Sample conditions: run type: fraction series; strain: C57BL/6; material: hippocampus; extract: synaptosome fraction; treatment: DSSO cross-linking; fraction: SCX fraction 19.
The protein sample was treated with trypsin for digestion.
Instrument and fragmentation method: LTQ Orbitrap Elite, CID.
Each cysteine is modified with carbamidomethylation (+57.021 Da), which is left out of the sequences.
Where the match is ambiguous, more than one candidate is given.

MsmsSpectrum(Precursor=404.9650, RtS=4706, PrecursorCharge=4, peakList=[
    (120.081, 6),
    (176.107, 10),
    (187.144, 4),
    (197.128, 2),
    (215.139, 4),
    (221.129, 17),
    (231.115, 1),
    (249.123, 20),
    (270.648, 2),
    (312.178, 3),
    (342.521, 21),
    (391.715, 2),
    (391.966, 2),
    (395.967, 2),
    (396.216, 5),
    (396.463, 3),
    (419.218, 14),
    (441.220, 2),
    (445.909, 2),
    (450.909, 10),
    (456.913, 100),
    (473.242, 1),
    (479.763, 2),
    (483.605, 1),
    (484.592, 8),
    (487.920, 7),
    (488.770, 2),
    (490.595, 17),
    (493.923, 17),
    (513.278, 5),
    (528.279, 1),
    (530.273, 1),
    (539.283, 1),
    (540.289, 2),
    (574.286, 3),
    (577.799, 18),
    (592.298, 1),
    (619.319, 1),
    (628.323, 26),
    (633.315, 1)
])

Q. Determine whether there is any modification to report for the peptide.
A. Negative.

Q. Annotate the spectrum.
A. 120.081 (imm F), 187.144 (int. TL-CO), 197.128 (int. TL-H2O), 215.139 (int. TL), 221.129 (a2), 231.115 (b2-H2O), 249.123 (b2), 270.648 (y4²⁺), 312.178 (y2), 342.521 (y8³⁺), 391.715 (y6²⁺), 419.218 (y10³⁺), 441.220 (y3), 456.913 (y11³⁺), 490.595 (y12³⁺), 513.278 (y8²⁺), 530.273 (b9-H2O²⁺), 539.283 (b9²⁺), 540.289 (y4), 574.286 (b5-H2O), 577.799 (y9²⁺), 592.298 (b5), 619.319 (y10-H2O²⁺), 628.323 (y10²⁺)

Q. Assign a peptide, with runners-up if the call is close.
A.
- FTLTESRLEVEHR 0.99

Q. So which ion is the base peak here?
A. The ion at m/z 456.913 is y11³⁺, corresponding to the last 11 residues (LTESRLEVEHR), charge 3+.